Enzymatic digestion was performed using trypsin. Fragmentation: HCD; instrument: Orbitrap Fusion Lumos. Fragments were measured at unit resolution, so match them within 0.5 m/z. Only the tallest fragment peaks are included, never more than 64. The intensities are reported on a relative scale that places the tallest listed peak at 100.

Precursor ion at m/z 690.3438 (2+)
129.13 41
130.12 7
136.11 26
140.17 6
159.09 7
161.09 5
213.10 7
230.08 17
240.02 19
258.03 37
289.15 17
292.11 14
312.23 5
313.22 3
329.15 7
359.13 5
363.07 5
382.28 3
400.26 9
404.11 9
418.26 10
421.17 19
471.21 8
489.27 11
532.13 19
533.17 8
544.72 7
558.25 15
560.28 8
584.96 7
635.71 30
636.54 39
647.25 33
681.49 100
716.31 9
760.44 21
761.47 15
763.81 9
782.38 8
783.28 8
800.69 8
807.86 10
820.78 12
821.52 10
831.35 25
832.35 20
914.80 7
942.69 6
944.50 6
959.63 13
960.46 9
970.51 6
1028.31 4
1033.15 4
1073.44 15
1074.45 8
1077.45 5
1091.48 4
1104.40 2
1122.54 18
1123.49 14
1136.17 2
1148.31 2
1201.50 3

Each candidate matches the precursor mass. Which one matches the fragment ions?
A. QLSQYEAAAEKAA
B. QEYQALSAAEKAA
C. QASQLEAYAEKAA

Candidate B. Matching the b and y ions to the spectrum gives 9 for A, 14 for B and 5 for C.

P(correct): 99%
Ion assignments: 136.11 -> Imm-Y, 161.09 -> y2, 230.08 -> a2, 240.02 -> b2-H2O, 258.03 -> b2, 289.15 -> y3, 400.26 -> y4-H2O, 404.11 -> b3-NH3, 418.26 -> y4, 421.17 -> b3, 489.27 -> y5, 532.13 -> b4-NH3, 533.17 -> b4-NH3+i, 560.28 -> y6, 647.25 -> y7, 681.49 -> parent-H2O(2+), 716.31 -> b6-NH3, 760.44 -> y8, 831.35 -> y9, 944.50 -> b9-H2O, 959.63 -> y10, 960.46 -> y10+i, 1073.44 -> b10-H2O, 1091.48 -> b10, 1122.54 -> y11, 1123.49 -> y11+i, 1201.50 -> b11-H2O